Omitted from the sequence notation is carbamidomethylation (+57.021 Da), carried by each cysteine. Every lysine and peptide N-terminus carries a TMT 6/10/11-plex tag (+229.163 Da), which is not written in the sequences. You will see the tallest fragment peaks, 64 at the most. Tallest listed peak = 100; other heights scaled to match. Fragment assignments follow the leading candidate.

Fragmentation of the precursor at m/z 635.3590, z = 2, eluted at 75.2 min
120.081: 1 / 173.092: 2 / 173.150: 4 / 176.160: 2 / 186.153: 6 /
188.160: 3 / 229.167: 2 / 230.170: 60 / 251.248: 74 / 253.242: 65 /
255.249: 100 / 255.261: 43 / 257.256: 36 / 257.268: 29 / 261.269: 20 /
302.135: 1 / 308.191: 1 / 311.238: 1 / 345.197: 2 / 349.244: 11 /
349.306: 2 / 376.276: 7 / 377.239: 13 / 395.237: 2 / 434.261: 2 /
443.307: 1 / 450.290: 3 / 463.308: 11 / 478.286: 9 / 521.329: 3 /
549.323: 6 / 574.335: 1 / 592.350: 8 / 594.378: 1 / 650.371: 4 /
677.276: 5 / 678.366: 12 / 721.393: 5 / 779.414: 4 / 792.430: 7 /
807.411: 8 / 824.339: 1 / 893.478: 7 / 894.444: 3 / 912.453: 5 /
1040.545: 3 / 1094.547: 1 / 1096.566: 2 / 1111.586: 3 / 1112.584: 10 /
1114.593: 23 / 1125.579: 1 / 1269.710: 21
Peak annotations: y1 at 376.28, y2 at 463.31, y3 at 592.35, y4 at 721.39, y5 at 792.43, y6 at 893.48, b1 at 377.24, b2 at 478.29, b3 at 549.32, b4 at 678.37, b5 at 807.41, b6 at 894.44, y3-18 at 574.34, a1 at 349.24, a2 at 450.29, a3 at 521.33, a4 at 650.37, a5 at 779.41, precursor at 1269.71, imm. F at 120.08, cleaved tag at 230.17
Ranking: {"FTAEESK": "99%"}
Mods: only the fixed ones
Monoisotopic mass: 1268.7018 Da
Mass error: +1.3 ppm
Matched intensity: 31%
Cleavages seen: 6 of 6
Protein match: Heme binding protein 2 (A0A3Q2G4X8)
Observed mass: 1268.703 Da
Order taken from the database: none

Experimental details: Species: Cyprinodon variegatus. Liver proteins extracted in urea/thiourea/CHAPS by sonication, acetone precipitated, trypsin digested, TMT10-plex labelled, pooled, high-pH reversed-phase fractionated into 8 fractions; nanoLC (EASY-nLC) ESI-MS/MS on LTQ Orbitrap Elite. Recorded for this sample: run type: fraction series; material: liver; sex: male; TMT mix: 5 ethinyl estradiol 100 ng/L pools and 5 solvent control (DMSO) pools; time: 7 days exposure. Digestion enzyme: trypsin. The data come from LTQ Orbitrap Elite.